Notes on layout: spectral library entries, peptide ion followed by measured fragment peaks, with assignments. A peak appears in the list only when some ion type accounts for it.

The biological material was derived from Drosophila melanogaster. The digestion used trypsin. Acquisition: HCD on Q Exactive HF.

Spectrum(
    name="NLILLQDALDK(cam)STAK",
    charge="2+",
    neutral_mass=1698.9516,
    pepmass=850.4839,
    mz_values=[1472.833, 1359.749, 1342.736, 1341.724, 1246.668, 1133.577, 1116.552, 1115.567, 1005.518, 890.489, 819.462, 736.922, 706.370, 680.373, 623.837, 591.345, 567.388, 567.295, 454.303, 437.275, 426.306, 406.229, 341.218, 324.191, 323.207, 313.224, 244.092, 242.149, 228.134, 227.176, 218.150, 200.139, 199.181, 147.113, 129.102],
    intensity_values=[7, 43, 6, 2, 38, 29, 26, 7, 30, 20, 10, 6, 12, 5, 5, 23, 6, 2, 28, 3, 3, 7, 100, 2, 3, 11, 3, 2, 69, 13, 5, 65, 11, 7, 7],
    assignment=["y13", "y12", "y12-NH3", "y12-H2O", "y11", "y10", "y10-NH3", "y10-H2O", "y9", "y8", "y7", "y13²⁺", "y6", "y12²⁺", "y11²⁺", "y5", "b5", "y10²⁺", "b4", "b4-NH3", "a4", "y4", "b3", "b3-NH3", "b3-H2O", "a3", "int(QD)", "int(LQ)", "b2", "int(LI)", "y2", "a2", "int(LI-CO)", "y1", "y1-H2O"]
)
Assignment confidence: 90%